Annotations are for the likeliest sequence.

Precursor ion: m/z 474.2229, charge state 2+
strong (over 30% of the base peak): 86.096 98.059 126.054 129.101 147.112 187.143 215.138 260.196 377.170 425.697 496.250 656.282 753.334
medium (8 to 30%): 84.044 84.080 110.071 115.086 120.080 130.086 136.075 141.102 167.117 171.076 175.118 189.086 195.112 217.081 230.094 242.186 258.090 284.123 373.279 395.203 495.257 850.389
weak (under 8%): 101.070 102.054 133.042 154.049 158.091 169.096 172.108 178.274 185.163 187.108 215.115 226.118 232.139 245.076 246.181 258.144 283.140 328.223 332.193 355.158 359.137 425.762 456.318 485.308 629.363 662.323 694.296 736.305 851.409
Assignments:
  175.118 y1
  232.139 y2
  395.203 y3
  496.250 y4
  656.282 y5
  753.334 y6
  377.170 y6^2+
  850.389 y7
  425.697 y7^2+
  195.112 b2
  158.091 y1-NH3
  215.115 y2-NH3
  736.305 y6-NH3
  167.117 a2
  359.137 int PC[+57.0215]T
  133.042 imm(C(cam))
  136.075 imm(Y)
Candidates, best first:
#1 PPPC[+57.0215]TYGR: 0.99
Chemical formula: C41H62N12O12S | Precursor mass error: -1.9 ppm | Share of listed intensity explained: 38% | Backbone bonds with an ion: 7 of 7 | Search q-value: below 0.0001 | Protein: Latent-transforming growth factor beta-binding protein 4 (LTBP4, Q8N2S1) | Taxon: Homo sapiens | Neutral mass: 946.431 Da | Stretches of unproven order: none

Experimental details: Sample from Homo sapiens. The study asks how leader and follower cell subpopulations, isolated from a collectively invading cancer cell population by image-guided selection (SaGA), communicate during cooperative invasion. Conditioned media from the two subpopulations were compared by label-free proteomics to define differences in their secreted proteins. Proteolysis: trypsin. Mass spectrometer Thermo Orbitrap Fusion Lumos Tribrid, fragmentation HCD.